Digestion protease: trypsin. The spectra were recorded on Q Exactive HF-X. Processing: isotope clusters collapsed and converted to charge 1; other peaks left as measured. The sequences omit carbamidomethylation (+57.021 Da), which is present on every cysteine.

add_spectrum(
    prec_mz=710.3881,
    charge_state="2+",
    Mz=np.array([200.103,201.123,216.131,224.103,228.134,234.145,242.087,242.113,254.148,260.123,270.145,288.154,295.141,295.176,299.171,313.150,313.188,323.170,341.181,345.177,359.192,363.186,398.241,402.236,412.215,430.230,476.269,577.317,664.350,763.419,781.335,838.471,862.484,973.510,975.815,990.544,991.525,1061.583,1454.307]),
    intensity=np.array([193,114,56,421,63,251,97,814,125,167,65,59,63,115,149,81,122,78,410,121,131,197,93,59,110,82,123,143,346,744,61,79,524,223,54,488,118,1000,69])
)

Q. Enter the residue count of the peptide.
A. Number of residues: 13.

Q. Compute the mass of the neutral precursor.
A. Neutral mass = 2 × (m/z − 1.00728) = 1418.762 Da.

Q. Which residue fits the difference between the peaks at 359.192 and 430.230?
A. The gap is 71.038, which matches alanine (A), residue mass 71.037.

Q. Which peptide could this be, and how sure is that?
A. ASTVAQVVNVFRE (high, 90%)

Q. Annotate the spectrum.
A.
200.103 → int AQ
201.123 → int TV
228.134 → int QV
242.113 → b(3)-H2O
260.123 → b(3)
299.171 → int VAQ
313.188 → int VVN
341.181 → b(4)-H2O
359.192 → b(4)
398.241 → int VAQV
402.236 → a(5)
412.215 → b(5)-H2O
430.230 → b(5)
664.350 → y(5)
763.419 → y(6)
862.484 → y(7)
973.510 → y(8)-NH3
990.544 → y(8)
1061.583 → y(9)